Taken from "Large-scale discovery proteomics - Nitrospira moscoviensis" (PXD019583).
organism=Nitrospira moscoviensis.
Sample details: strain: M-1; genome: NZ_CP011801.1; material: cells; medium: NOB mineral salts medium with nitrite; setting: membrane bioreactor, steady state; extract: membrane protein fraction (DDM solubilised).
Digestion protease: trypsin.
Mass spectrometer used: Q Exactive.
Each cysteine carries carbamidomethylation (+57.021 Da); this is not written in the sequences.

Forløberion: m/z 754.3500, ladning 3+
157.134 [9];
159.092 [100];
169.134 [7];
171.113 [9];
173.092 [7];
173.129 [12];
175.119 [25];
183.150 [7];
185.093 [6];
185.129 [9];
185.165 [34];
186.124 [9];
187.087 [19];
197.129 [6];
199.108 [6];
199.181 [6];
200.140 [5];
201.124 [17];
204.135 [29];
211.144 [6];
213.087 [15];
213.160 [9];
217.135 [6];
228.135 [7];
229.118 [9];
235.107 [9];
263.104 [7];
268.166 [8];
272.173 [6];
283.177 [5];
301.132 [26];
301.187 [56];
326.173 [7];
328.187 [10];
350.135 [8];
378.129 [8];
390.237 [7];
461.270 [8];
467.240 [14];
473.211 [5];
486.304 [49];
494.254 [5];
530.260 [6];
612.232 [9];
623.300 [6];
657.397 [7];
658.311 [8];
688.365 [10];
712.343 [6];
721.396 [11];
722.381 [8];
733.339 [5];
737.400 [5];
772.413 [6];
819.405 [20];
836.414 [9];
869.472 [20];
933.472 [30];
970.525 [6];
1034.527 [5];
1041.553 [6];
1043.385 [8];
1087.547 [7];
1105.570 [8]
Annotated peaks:
- 204.135: y2
- 390.237: y4
- 461.270: y5
- 721.396: y7
- 836.414: y8
- 933.472: y9
- 467.240: y9^2
- 1034.527: y10
- 1105.570: y11
- 301.132: b3
- 1043.385: b9
- 186.124: y2-H2O
- 657.397: y7-CH4SO
- 819.405: y8-NH3
- 869.472: y9-CH4SO
- 970.525: y10-CH4SO
- 1041.553: y11-CH4SO
- 1087.547: y11-H2O
- 326.173: int PDL
- 350.135: int DYA
- 378.129: int DFD
- 159.092: imm(W)
Likeliest peptide: GGWMDFDYAIATPDLM(+15.99)ASVGK
Chance of being right: 99%
Mods: oxidation on M16 | Mass error: +4.5 ppm | Backbone bonds with an ion: 10 of 20 | Source protein: Large ribosomal subunit protein uL1 (rplA, A0A0K2G9K8) | Species: Nitrospira moscoviensis